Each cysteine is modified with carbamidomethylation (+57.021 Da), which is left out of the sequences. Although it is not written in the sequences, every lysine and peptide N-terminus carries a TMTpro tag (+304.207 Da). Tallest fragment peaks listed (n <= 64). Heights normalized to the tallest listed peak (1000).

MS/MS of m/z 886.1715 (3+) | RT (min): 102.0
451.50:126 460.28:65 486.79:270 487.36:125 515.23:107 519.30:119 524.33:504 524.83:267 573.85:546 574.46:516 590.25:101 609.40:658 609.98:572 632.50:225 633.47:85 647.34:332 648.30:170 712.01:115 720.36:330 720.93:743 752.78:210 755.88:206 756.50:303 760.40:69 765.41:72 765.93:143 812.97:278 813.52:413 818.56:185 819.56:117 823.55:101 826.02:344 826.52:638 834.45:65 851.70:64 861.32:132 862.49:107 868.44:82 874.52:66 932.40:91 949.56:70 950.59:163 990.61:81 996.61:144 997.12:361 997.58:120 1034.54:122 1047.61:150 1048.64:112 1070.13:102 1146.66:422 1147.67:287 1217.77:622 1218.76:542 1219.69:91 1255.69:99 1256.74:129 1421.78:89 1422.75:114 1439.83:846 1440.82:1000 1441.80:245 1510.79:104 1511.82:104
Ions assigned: 460.28 is b5++ | 519.30 is y4 | 590.25 is y5 | 632.50 is b3 | 633.47 is b3 M+1 | 647.34 is y6 | 648.30 is y6 M+1 | 720.36 is y14++ | 755.88 is y15++ | 760.40 is y7 | 818.56 is b4 | 819.56 is b4 M+1 | 834.45 is y17++ | 932.40 is y9 | 990.61 is b6 | 996.61 is b17-H2O++ | 1034.54 is b18++ | 1047.61 is b7 | 1048.64 is b7 M+1 | 1146.66 is b8 | 1147.67 is b8 M+1 | 1217.77 is b9 | 1218.76 is b9 M+1 | 1255.69 is y12 | 1421.78 is y14-H2O | 1422.75 is y14-NH3 | 1439.83 is y14 | 1510.79 is y15 | 1511.82 is y15 M+1
Possible peptides:
- TLIWTAGVAPSPLIATLGAETNR: 99%
Modified residues: only the fixed ones
Chemical formula: C114[13C]7H199N29[15N]2O35
Calculated monoisotopic mass: 2655.4920 Da
Intensity explained: 38%
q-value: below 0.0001
Source protein: NADH dehydrogenase (KY5_0937, A0A291Q392)
Order taken from the database: T1-I3, P10-S11, P12-I14, A15-T16, E20-R23

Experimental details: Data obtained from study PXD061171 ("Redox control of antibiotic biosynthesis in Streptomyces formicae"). The specimen is from Streptomyces formicae. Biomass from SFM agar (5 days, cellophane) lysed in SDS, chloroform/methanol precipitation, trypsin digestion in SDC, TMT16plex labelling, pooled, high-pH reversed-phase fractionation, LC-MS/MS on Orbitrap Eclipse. Experimental condition: material: whole-cell biomass; medium: SFM agar; time: 5 days growth. The enzyme used for digestion was trypsin. Data were collected with CID fragmentation on Orbitrap Eclipse. Fragment masses are of low resolution, good to about 0.5 m/z.